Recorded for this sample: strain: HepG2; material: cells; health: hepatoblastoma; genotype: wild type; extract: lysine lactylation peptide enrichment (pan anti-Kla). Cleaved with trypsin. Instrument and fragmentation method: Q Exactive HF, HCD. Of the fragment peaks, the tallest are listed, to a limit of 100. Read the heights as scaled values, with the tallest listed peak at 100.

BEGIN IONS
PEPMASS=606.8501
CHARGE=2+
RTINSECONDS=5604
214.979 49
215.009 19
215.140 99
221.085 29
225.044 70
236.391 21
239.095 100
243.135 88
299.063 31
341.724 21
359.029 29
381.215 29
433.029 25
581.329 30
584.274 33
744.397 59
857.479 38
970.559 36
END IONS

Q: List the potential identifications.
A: LELLYK(+72.02)SFK
Probability correct: 0.90

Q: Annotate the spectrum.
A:
- 215.140: a2
- 243.135: b2
- 381.215: y3
- 581.329: y4
- 744.397: y5
- 857.479: y6
- 970.559: y7

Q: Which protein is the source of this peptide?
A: Pre-mRNA-splicing factor SLU7 (SLU7, O95391), residues 350 to 358.

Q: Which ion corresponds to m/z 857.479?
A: The peak at m/z 857.479 is assigned to y6, which represents the last 6 residues (LYKSFK), charge 1+.

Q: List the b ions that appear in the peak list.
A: b2.

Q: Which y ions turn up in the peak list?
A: y3, y4, y5, y6 and y7.